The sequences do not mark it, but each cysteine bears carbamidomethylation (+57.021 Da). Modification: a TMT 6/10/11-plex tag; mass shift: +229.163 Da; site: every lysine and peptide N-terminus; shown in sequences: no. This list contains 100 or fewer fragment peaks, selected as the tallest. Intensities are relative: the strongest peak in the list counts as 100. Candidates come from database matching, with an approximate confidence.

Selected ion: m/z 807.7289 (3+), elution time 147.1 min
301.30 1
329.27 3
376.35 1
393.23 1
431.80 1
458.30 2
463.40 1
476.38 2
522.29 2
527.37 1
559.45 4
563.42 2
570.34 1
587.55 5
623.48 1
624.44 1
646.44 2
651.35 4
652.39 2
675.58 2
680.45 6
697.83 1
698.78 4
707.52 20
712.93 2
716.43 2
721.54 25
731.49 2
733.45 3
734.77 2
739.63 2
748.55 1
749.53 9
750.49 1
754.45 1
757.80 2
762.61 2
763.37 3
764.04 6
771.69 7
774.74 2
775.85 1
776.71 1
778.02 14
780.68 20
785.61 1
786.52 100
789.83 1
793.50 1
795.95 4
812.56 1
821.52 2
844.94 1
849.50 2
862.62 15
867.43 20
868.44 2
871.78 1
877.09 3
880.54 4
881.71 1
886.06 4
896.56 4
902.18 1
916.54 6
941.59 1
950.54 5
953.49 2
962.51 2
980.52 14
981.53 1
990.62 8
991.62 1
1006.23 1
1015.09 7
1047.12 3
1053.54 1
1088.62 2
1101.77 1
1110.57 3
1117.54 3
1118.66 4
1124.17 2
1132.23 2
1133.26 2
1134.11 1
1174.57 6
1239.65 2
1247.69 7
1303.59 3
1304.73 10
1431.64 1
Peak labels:
y5 651.35
y7 +SE 867.43
y8 +L 980.52
y9 +H 1117.54
y9^2+ 559.45
y10 +G 1174.57
y11 +E 1303.59
y12^2+ +Q 716.43
y13^2+ +Q 780.68
y17^2+ 1047.12
b1 +V 329.27
b3 +FS 563.42
b4 +W 749.53
b5 +L 862.62
b6 +Q 990.62
b7 +Q 1118.66
b8 +E 1247.69
b9 +G 1304.73
b11^2+ +HL 778.02
b12^2+ +S 821.52
b13^2+ +E 886.06
b14^2+ +E 950.54
b15^2+ +E 1015.09
b16^2+ +M(ox) 1088.62
y6-NH3 763.37
y12-H2O^2+ 707.52
b2-H2O 458.30
b13-H2O^2+ 877.09
b10^2+ or a4 721.54
b4 isotope 750.49
y7 isotope 868.44
y8 isotope 981.53
b6 isotope 991.62
Proposed sequence: VFSWLQQEGHLSEEEM(ox)AR
Confidence: confident, 99%
Modifications: oxidation on M16; Chemical formula: C103[13C]4H162N27[15N]O34S; Precursor error: +0.6 ppm; Matched intensity: 51%; Cleavages seen: 15 of 17; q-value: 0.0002; Protein match: Trifunctional purine biosynthetic protein adenosine-3 (GART, P22102); Location: 712-729

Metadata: Sample: Homo sapiens. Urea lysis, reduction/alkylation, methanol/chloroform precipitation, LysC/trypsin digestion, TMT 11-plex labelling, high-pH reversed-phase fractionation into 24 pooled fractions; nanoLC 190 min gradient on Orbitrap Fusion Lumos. Sample conditions: run type: fraction series; strain: Jurkat; material: cells; health: T-cell acute lymphoblastic leukemia cell line; time: 4 hours; tmt channels: vehicle (DMSO) x3, ALV1 1 µM, ALV2 1 µM; fraction: 15. The digesting enzyme was trypsin. The peptide ions were fragmented by CID; the mass spectrometer was Orbitrap Fusion Lumos. Low-resolution MS/MS; allow 0.5 m/z on fragment masses.